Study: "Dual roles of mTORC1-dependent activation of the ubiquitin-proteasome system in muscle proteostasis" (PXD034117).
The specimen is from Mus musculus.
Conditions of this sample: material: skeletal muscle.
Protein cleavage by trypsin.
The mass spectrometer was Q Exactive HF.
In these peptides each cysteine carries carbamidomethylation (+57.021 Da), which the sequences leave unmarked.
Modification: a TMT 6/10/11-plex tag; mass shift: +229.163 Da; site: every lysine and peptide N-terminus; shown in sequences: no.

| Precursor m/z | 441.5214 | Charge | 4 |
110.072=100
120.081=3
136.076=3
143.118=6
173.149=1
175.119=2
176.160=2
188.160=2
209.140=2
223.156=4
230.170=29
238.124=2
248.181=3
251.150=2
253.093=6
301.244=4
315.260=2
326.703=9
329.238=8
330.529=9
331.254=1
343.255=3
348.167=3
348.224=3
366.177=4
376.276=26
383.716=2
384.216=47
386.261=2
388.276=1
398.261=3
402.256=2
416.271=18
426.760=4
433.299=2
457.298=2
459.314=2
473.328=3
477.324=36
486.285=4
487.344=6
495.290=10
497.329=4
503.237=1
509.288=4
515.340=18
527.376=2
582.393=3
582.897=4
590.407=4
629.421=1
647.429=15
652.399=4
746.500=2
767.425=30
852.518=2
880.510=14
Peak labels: 376.276 -> y1, 477.324 -> y2, 590.407 -> y3, 647.429 -> y4, 746.500 -> y5, 329.238 -> b1, 416.271 -> b2, 515.340 -> b3, 652.399 -> b4, 326.703 -> b4^2, 767.425 -> b5, 384.216 -> b5^2, 880.510 -> b6, 509.288 -> b7^2, 459.314 -> y2-18, 629.421 -> y4-18, 398.261 -> b2-18, 497.329 -> b3-18, 301.244 -> a1, 388.276 -> a2, 487.344 -> a3, 852.518 -> a6, 223.156 -> int(LH-28), 251.150 -> int(LH), 253.093 -> int(HD), 366.177 -> int(HDL), 503.237 -> int(HDLH), 110.072 -> imm(H), 230.170 -> intact tag
Potential peptides:
  VSVHDLHVGITK	0.99
Mods: only the fixed ones
Formula: C74[13C]8H137N19[15N]2O21
Calculated monoisotopic mass: 1762.0507 Da
Cleavages seen: 11 of 11
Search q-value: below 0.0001
Neutral mass: 1762.056 Da